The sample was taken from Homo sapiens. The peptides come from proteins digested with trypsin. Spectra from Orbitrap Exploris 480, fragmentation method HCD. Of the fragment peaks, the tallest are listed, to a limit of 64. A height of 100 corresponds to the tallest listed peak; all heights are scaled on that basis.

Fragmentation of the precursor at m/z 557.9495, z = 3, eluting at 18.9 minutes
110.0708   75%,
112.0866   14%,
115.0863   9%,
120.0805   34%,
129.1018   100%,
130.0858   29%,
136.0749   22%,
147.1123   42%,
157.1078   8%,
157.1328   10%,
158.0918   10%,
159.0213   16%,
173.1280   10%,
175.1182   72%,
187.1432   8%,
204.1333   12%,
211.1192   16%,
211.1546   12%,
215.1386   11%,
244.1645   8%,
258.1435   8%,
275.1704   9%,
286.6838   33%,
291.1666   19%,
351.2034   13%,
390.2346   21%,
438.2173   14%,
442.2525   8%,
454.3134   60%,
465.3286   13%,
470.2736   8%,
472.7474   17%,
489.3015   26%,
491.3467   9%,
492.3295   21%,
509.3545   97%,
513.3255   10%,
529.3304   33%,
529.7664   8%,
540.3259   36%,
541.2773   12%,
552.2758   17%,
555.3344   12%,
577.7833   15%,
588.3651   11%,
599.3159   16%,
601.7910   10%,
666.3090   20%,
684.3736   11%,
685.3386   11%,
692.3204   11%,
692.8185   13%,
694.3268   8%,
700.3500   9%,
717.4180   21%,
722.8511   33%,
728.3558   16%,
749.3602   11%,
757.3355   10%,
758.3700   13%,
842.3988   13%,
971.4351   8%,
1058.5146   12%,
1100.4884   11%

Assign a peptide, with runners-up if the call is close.
#1 ARLEEENEELRQR	99%

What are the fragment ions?
112.0866 [Imm-R-NH3], 157.1078 [y1-H2O], 158.0918 [y1-NH3], 175.1182 [y1], 211.1192 [b2-NH3], 286.6838 [y4²⁺], 351.2034 [y5²⁺], 442.2525 [y3-NH3], 470.2736 [b4], 472.7474 [y7²⁺], 552.2758 [parent-NH3³⁺], 555.3344 [y4-NH3], 599.3159 [b5], 601.7910 [y9²⁺], 666.3090 [y10²⁺], 684.3736 [y5-NH3], 685.3386 [b11²⁺], 722.8511 [y11²⁺], 728.3558 [b6], 749.3602 [b12²⁺], 842.3988 [b7], 971.4351 [b8], 1100.4884 [b9]